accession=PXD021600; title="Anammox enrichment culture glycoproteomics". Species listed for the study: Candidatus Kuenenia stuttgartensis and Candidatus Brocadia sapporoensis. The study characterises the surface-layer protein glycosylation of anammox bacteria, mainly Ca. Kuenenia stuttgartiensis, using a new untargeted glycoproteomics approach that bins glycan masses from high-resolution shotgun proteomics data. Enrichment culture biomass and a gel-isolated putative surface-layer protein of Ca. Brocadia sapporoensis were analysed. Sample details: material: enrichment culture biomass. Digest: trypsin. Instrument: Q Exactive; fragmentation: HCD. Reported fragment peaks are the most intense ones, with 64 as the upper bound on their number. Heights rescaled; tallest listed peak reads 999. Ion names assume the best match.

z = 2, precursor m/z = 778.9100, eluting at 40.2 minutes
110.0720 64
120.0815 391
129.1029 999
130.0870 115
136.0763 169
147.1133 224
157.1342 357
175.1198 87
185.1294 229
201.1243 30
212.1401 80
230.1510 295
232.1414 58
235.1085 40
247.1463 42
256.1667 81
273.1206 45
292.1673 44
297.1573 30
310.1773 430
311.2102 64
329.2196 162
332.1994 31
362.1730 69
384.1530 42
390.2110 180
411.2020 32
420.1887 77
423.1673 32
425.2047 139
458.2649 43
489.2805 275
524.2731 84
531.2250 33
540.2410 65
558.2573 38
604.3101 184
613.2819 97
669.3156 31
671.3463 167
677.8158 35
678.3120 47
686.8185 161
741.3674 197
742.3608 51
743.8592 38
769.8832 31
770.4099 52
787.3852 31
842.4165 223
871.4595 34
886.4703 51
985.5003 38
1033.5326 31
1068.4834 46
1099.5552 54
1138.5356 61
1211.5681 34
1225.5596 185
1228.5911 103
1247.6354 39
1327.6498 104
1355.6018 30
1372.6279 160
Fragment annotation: 147.1133 (y1), 310.1773 (y2), 425.2047 (y3), 524.2731 (y4), 671.3463 (y5), 770.4099 (y6), 871.4595 (y7), 985.5003 (y8), 1099.5552 (y9), 1228.5911 (y10), 1327.6498 (y11), 230.1510 (b2), 329.2196 (b3), 458.2649 (b4), 886.4703 (b8), 1033.5326 (b9), 1247.6354 (b11), 129.1029 (y1-H2O), 130.0870 (y1-NH3), 292.1673 (y2-H2O), 1211.5681 (y10-NH3), 212.1401 (b2-H2O), 311.2102 (b3-H2O), 669.3156 (b6-NH3), 362.1730 (internal FVD), 120.0815 (imm. F), 136.0763 (imm. Y)
Suggested sequence: TKVENNTVFVDYK (0.90)
Elemental formula: C70H109N17O23
Calculated mass: 1555.7882 Da
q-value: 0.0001
Source protein: Putative rieske (2Fe-2S) subunit of the bc1 complex (isp, Q1Q1H3)
Measured neutral mass: 1555.805 Da
Order taken from the database: T1-K2